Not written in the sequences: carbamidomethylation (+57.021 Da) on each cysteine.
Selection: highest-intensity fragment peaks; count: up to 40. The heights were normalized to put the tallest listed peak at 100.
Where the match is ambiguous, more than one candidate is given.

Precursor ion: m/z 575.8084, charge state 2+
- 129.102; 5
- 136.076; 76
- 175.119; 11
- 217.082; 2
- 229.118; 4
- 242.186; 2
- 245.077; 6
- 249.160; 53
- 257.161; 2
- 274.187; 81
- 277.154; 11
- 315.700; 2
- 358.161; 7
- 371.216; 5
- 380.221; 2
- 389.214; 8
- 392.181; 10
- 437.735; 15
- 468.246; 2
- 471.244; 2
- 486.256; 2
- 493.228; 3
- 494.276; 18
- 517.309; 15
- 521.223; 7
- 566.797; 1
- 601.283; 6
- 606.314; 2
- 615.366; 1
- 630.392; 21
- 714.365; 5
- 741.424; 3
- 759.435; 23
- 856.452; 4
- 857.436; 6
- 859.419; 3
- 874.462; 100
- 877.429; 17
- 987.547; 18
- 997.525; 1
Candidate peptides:
1) YLDELKDVR (almost certain)
Formula: C51H83N13O17 | Calculated mass: 1149.6030 Da | Explained intensity: 96% | Bonds covered: 8 of 8 | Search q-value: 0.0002 | Protein: Cytochrome c oxidase subunit 6, mitochondrial (COX6, P00427) | Position in protein: 124-132 | Taxon: Saccharomyces cerevisiae | Precursor neutral mass: 1149.602 Da | Peptide ends: one end was not made by the enzyme | Order not shown by the fragments: none
Interpreted peaks: 136.08 imm(Y); 175.12 y1; 217.08 internal-DE-CO; 229.12 internal-LD; 242.19 internal-LK; 245.08 internal-DE; 249.16 a2; 257.16 y2-NH3; 274.19 y2; 277.15 b2; 315.70 y5^2+; 358.16 internal-LDE; 371.22 y6-H2O^2+; 380.22 y6^2+; 389.21 y3; 392.18 b3; 437.74 y7^2+; 471.24 internal-LDEL; 486.26 internal-DELK; 493.23 a4; 494.28 y8^2+; 517.31 y4; 521.22 b4; 566.80 precursor-H2O^2+; 630.39 y5; 741.42 y6-H2O; 759.44 y6; 856.45 y7-H2O; 857.44 y7-NH3; 859.42 b7-H2O; 874.46 y7; 877.43 b7; 987.55 y8

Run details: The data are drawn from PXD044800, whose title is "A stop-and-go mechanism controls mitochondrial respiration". Species of origin: Saccharomyces cerevisiae. Sample conditions: material: mitochondria. The enzyme used for digestion was trypsin. Recorded on Orbitrap Exploris 480.